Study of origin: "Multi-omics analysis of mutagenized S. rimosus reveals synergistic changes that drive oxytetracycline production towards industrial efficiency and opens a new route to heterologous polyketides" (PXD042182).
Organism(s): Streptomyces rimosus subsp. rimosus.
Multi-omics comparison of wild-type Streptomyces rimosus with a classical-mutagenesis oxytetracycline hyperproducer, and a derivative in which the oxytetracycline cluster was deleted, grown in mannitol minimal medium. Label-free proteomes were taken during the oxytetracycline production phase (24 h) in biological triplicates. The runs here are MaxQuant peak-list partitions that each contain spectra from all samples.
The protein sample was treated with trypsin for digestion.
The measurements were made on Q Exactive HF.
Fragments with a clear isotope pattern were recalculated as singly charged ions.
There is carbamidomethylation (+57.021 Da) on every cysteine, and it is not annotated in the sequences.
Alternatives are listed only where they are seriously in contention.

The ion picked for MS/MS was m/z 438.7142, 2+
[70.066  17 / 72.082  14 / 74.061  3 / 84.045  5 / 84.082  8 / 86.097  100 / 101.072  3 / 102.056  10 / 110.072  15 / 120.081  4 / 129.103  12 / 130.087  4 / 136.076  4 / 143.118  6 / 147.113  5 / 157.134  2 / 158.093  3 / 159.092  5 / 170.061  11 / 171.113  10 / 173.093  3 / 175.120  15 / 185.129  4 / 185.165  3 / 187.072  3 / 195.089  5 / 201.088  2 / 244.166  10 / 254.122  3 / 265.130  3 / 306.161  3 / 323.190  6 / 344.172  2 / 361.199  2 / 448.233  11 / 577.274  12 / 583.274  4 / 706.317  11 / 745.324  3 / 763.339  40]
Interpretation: LGEESWR, probability 99%
Elemental formula: C38H57N11O13; Calculated monoisotopic mass: 875.4137 Da; Precursor mass error: +0.1 ppm; Backbone bonds with an ion: 6 of 6; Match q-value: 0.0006; Protein's organism: Streptomyces rimosus; Precursor neutral mass: 875.414 Da; Residues whose order the peaks leave open: none
Peak labels:
imm(E-H2O)	84.045
imm(L/I)	86.097
imm(E)	102.056
a2	143.118
y1-NH3	158.093
imm(W)	159.092
b2	171.113
y1	175.120
internal GE	187.072
y2-NH3	344.172
y2	361.199
y3	448.233
y4	577.274
y5	706.317
y6-H2O	745.324
y6	763.339